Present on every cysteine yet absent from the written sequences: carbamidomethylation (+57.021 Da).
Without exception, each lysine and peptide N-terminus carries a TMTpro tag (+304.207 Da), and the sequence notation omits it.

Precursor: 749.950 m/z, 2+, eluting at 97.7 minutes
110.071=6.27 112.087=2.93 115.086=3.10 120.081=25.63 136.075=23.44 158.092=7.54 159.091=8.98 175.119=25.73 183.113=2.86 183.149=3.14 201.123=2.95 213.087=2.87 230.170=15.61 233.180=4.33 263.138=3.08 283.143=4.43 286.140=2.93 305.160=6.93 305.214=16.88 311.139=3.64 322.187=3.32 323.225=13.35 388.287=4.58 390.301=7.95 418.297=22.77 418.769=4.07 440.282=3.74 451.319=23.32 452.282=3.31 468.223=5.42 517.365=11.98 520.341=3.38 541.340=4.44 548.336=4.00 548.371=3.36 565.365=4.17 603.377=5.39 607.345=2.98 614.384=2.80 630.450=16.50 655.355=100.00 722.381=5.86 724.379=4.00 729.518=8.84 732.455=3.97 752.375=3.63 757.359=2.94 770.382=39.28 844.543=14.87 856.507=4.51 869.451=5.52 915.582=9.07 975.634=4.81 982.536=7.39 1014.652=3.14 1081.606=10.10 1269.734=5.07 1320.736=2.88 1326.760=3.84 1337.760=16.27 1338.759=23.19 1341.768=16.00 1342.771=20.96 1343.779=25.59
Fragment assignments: 175.119 y_1 +R, 322.187 y_2 +F, 655.355 y_5 +AVY, 770.382 y_6 +N[+0.9840], 869.451 y_7 +V, 982.536 y_8 +L, 1081.606 y_9 +V, 418.297 b_1 +L, 517.365 b_2 +V, 630.450 b_3 +L, 729.518 b_4 +V, 844.543 b_5 +N[+0.9840], 915.582 b_6 +A, 1014.652 b_7 +V, 158.092 y_1-NH3, 305.160 y_2-NH3, 468.223 y_3-NH3, 390.301 a_1, 263.138 int. VY, 283.143 int. YF-CO, 286.140 int. VN[+0.9840]A, 311.139 int. YF, 112.087 imm. R-NH3, 120.081 imm. F, 136.075 imm. Y, 305.214 intact tag
Match: LVLVN[+0.9840]AVYFR
Match probability: 99%
Modifications: deamidation on N5
Backbone bonds with an ion: 9 of 9
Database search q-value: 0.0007
Taxon: Homo sapiens
Precursor neutral mass: 1497.885 Da
Order taken from the database: none

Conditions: The sample material stems from Homo sapiens. Protease: trypsin. The measurements used Orbitrap Exploris 480 as the mass spectrometer and HCD for fragmentation.